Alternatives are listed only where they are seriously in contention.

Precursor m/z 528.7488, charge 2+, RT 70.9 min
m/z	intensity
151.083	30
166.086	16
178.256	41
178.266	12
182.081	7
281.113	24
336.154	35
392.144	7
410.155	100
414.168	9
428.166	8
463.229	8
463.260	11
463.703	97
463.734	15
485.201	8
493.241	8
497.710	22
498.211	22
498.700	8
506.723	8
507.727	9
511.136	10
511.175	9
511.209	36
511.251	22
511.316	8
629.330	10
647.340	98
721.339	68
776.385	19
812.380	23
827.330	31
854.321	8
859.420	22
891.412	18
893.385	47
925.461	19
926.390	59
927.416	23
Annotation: y1 +F at 166.086, y2 +D at 281.113, y3 +E at 410.155, y6 +PTI at 721.339, b3 +AYT at 336.154, b6 +PTI at 647.340, b7 +E at 776.385, b8 +D at 891.412, y3-18 at 392.144, b6-18 at 629.330
Peptide: AYTPTIEDF (firm)
Formula: C49H69N9O17; Theoretical neutral mass: 1055.4811 Da; Bonds covered: 4 of 8; Observed mass: 1055.483 Da

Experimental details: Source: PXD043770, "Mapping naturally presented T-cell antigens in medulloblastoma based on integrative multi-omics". The sample derives from Homo sapiens. Conditions of this sample: material: brain tumor tissue; clinical group: medulloblastoma; extract: HLA class I immunoprecipitation (W6/32). The spectra come from peptides that were not subjected to protease digestion. Acquisition: CID on Orbitrap Fusion Lumos.